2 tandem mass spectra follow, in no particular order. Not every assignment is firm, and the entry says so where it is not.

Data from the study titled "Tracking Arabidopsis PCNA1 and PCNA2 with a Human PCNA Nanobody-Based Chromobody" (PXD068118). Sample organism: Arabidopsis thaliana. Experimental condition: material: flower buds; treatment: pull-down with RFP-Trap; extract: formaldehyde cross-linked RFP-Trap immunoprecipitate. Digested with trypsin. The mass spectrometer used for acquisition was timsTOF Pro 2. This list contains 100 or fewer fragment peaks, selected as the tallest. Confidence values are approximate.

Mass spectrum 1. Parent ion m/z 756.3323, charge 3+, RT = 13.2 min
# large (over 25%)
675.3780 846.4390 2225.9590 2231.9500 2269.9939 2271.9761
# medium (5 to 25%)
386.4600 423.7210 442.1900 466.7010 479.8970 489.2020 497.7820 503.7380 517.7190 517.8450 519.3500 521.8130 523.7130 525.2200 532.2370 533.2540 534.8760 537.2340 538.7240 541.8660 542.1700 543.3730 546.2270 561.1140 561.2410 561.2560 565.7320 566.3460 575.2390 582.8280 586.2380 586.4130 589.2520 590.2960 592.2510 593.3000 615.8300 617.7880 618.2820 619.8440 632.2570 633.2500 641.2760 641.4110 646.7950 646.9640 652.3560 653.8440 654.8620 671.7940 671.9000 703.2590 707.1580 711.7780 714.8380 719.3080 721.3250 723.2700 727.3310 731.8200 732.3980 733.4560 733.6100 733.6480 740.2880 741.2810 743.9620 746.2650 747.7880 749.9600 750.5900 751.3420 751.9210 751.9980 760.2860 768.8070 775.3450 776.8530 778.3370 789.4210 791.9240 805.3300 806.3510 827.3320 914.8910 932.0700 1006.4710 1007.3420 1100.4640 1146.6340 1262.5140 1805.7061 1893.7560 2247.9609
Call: HYSSSRSGGGGGGGGC[+57.0215]GGGGGVSSLR
Confidence: 90%
Mods: carbamidomethylation on C16
Monoisotopic mass: 2265.9894 Da
Protein: Keratin, type I cytoskeletal 10 (KRT10, P13645)
Residues whose order the peaks leave open: H1-R6, G20-R26
Marked peaks:
675.3780	y7
732.3980	y8
789.4210	y9
846.4390	y10
423.7210	y10^2
1006.4710	y11
503.7380	y11^2
617.7880	y15^2
731.8200	y19^2
775.3450	y20^2
565.7320	b13-17^2

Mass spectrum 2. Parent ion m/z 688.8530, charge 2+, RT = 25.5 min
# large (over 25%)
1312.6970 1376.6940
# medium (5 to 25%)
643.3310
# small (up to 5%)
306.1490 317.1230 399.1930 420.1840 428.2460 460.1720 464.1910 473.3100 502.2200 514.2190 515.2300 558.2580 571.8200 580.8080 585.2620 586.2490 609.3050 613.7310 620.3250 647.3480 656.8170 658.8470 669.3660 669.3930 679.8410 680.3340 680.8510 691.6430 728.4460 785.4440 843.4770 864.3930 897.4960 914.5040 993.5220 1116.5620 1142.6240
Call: M[+15.9949]SVEADINGLRR
Confidence: 70%
Marked peaks:
728.4460	y6
843.4770	y7
914.5040	y8
1142.6240	y10
571.8200	y10^2
897.4960	y8-17
306.1490	a3
679.8410	parent-18^2
680.3340	parent-17^2
1376.6940	parent